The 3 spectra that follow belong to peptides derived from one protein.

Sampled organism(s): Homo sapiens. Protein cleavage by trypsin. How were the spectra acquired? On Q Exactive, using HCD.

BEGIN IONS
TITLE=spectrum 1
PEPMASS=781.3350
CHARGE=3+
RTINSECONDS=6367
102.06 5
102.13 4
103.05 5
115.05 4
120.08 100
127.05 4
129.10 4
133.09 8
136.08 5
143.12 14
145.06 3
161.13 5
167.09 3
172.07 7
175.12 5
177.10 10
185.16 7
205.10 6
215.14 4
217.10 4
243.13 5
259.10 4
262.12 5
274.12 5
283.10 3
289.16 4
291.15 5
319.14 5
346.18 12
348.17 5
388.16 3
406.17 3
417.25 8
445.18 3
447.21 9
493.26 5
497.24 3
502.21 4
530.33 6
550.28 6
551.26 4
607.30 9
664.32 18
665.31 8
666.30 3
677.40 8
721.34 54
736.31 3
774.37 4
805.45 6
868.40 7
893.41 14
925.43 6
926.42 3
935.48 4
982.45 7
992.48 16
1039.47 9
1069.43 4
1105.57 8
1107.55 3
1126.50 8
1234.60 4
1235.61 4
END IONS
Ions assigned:
  175.12 y1 +R
  289.16 y3 +GG
  346.18 y4 +G
  493.26 y5 +F
  550.28 y6 +G
  607.30 y7 +G
  664.32 y8 +G
  721.34 y9 +G
  868.40 y10 +F
  925.43 y11 +G
  982.45 y12 +G
  1039.47 y13 +G
  1126.50 y14 +S
  115.05 b2 +GG
  262.12 b3 +F
  319.14 b4 +G
  1069.43 b14
  502.21 b7-18
  736.31 b9-18
  291.15 a4
  127.05 GS-18 internal
  145.06 GS internal
  172.07 GGG internal
  177.10 GF-28 internal
  205.10 GF internal
  259.10 GGGS internal
  120.08 immonium F
ID: GGFGGGSSFGGGSGFSGGGFGGGGFGGGR
Reliability: 99%

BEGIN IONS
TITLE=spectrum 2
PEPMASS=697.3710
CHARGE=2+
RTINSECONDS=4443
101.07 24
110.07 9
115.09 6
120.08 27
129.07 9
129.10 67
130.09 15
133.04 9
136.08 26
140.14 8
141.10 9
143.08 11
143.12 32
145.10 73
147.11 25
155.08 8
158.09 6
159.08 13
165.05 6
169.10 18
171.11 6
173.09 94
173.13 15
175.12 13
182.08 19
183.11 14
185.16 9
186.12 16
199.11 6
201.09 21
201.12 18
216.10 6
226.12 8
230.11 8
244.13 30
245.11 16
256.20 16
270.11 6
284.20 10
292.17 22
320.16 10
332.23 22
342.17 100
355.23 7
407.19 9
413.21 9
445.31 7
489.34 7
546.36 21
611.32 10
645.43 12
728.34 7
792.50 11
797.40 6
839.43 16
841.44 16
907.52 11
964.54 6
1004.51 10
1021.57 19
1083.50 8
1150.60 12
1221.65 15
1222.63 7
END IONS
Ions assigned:
  147.11 y1 +K
  332.23 y2 +K(+57.02)
  445.31 y3 +L
  546.36 y4 +T
  645.43 y5 +V
  792.50 y6 +F
  907.52 y7 +D
  1021.57 y8 +N
  1150.60 y9 +E
  1221.65 y10 +A
  611.32 y10^2
  173.09 b2 +TA
  244.13 b3 +A
  129.10 y1-18
  130.09 y1-17
  155.08 b2-18
  226.12 b3-18
  145.10 a2
  120.08 immonium F
ID: TAAENDFVTLK(+57.02)K
Reliability: 90%

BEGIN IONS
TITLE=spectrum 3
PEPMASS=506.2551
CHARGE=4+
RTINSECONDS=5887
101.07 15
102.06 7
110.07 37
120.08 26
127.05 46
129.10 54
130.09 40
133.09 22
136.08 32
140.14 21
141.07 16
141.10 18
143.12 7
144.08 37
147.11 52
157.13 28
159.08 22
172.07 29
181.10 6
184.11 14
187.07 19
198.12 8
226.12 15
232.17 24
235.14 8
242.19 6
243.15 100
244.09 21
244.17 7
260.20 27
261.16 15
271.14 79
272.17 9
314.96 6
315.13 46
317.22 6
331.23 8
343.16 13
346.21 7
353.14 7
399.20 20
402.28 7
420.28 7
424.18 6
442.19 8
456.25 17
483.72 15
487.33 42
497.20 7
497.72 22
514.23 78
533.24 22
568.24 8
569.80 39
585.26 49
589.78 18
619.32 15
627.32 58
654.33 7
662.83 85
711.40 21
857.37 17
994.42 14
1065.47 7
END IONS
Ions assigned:
  147.11 y1 +K
  260.20 y2 +L
  331.23 y3 +A
  569.80 y10^2
  627.32 y11^2 +D
  662.83 y12^2 +A
  172.07 b1 +(+57.02)-N
  271.14 b2 +V
  399.20 b3 +Q
  514.23 b4 +D
  585.26 b5 +A
  129.10 y1-18
  130.09 y1-17
  242.19 y2-18
  654.33 y12-17^2
  497.20 b4-17
  568.24 b5-17
  144.08 a1
  243.15 a2
  159.08 DA-28 internal
  187.07 DA internal
  244.09 QD internal
  315.13 QDA internal
  343.16 VQD internal
  101.07 immonium Q
  102.06 immonium E
  110.07 immonium H
ID: (+57.02)-NVQDAIADAEQRGEHALK
Reliability: 85%

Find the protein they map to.
Keratin, type II cytoskeletal 2 epidermal (KRT2, P35908).

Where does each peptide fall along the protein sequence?
GGFGGGSSFGGGSGFSGGGFGGGGFGGGR (94-122), TAAENDFVTLKK (276-287), NVQDAIADAEQRGEHALK (419-436).

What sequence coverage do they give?
Sequence coverage: 59/639 residues, 9%.